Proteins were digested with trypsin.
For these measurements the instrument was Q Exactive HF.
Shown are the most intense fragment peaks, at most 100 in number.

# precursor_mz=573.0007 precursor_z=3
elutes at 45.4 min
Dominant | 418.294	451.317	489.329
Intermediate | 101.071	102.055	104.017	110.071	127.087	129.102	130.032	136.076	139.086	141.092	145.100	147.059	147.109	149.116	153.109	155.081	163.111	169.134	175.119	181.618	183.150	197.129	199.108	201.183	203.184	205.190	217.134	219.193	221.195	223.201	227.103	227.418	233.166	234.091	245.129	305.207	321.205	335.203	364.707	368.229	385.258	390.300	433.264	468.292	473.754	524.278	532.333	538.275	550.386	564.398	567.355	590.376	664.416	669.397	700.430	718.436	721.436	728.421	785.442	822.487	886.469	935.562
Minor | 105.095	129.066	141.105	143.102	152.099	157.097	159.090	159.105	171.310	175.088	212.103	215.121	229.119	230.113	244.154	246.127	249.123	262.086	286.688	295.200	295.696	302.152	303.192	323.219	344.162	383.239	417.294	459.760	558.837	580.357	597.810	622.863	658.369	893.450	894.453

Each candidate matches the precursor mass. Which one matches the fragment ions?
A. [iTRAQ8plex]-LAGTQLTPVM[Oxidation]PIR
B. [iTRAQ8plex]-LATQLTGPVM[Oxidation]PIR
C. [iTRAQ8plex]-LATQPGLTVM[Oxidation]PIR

Option B.

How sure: firm
Annotation: 175.12 [y1 +R], 385.26 [y3 +PI], 728.42 [y6 +PVM[Oxidation]], 364.71 [y6++], 785.44 [y7 +G], 886.47 [y8 +T], 418.29 [b1 +[iTRAQ8plex]-L], 489.33 [b2 +A], 590.38 [b3 +T], 718.44 [b4 +Q], 368.23 [y3-NH3], 468.29 [y4-CH4SO], 567.36 [y5-CH4SO], 721.44 [y7-CH4SO], 935.56 [y9-CH4SO], 700.43 [b4-H2O], 390.30 [a1], 101.07 [imm. Q]